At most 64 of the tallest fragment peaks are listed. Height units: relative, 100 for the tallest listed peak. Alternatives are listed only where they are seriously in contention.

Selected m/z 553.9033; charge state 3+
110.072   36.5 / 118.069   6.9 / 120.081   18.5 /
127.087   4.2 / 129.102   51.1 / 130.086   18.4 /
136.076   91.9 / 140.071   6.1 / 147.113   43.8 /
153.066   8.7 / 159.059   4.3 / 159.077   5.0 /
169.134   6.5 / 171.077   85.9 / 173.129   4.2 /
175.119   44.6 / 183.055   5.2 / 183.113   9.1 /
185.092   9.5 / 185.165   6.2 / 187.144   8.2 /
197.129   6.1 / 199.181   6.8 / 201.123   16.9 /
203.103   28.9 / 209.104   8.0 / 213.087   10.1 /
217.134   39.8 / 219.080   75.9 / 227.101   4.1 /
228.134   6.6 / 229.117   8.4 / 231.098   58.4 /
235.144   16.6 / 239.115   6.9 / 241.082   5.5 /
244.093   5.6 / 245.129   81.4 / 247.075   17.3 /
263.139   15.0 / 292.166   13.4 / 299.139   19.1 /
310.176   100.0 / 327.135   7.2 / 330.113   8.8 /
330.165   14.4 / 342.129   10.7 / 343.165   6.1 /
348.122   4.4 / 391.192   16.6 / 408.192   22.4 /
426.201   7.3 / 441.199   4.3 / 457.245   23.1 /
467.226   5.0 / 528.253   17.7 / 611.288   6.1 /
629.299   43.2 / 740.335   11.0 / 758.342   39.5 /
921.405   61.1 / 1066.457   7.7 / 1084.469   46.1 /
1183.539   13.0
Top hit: DMTEVYYETHTDR (prob. 99%)
Modifications: none
Chemical formula: C70H102N18O27S
Share of listed intensity explained: 40%
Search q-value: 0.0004
Stretches of unproven order: D1-M2, T11-D12
Peak labels: 136.076 (imm Y), 219.080 (a2), 921.405 (y7), 1084.469 (y8), 175.119 (y1), 629.299 (y5), 758.342 (y6), 110.072 (imm H), 528.253 (y4), 247.075 (b2), 391.192 (y3), 330.165 (internal TEV), 1183.539 (y9), 740.335 (y6-18), 330.113 (b3-18), 1066.457 (y8-18), 426.201 (internal VYY), 611.288 (y5-18), 348.122 (b3)

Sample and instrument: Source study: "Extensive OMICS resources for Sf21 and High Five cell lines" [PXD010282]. The study's record names Spodoptera frugiperda and Trichoplusia ni. The sample: strain: Sf21; material: cells; extract: tryptic peptides, high pH reversed-phase prefractionated; method: MaxQuant Andromeda peak list, HCD FTMS. Peptides were produced with trypsin as the protease. Where isotope peaks gave a fragment's charge, it was converted to its singly charged m/z.